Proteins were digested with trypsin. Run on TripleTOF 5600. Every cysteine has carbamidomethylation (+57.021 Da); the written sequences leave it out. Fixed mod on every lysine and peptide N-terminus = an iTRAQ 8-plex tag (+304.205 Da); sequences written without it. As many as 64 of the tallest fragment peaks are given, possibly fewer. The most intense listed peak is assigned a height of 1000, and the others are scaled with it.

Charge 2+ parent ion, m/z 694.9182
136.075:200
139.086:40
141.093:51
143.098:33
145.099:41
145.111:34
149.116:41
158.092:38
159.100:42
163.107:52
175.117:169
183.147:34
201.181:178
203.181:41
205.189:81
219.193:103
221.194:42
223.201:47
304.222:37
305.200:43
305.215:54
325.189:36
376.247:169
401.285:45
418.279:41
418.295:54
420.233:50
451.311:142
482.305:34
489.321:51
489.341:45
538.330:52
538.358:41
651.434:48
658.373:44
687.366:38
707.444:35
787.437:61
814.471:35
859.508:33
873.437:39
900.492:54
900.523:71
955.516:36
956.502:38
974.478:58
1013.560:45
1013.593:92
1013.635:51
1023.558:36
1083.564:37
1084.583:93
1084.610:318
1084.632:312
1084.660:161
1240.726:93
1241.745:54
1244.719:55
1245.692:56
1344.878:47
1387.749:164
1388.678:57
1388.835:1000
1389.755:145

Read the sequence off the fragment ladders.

In neutral form, the 2+ precursor at m/z 694.9182 has a mass of 1387.822 Da.

y fragments, read from the C-terminus, starting with one water and one proton (19.018):
y1 175.117: +156.099 = R
y3 401.285: +226.168 = tentatively L/I + L/I
y5 658.373: +257.088 = maybe C(+57.02) + P, or E + Q; order not shown
y ion 1013.593: +355.220 = a gap that this step does not resolve
What is left from the last y ion to MH+: 375.24 = A with the terminal +304.21

b ions: N-terminus first, starting mass one proton (1.007):
b1 376.247: +375.240 = A with the terminal +304.21
b2 489.341: +113.094 = L/I
b ion 859.508: +370.167 = a gap that this step does not resolve

Across the two ladders, b 489.341 to the complement of y 658.373: 242.12 = maybe E + L/I; order not shown
Across the two ladders, b 859.508 to the complement of y 658.373: 128.04 = Q
Across the two ladders, b 859.508 to the complement of y 401.285: 129.04 = E

Sequence with mass gaps: AL<gap 242.12>QE<gap 226.168>R. Mass does not tell L from I, so L stands for either.

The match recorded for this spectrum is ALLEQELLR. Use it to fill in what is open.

242.12: LE, 242.127 by calculation
226.168: LL, 226.168 by calculation
The whole peptide comes to 1387.834 Da, against 1387.822 measured.

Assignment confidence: 0.99
What each peak is: 158.09 y1-17, 175.12 y1, 376.25 b1, 401.29 y3, 489.34 b2, 658.37 y5, 787.44 y6, 859.51 b5, 900.52 y7, 1013.59 y8, 1084.61 b7-17, 1388.84 p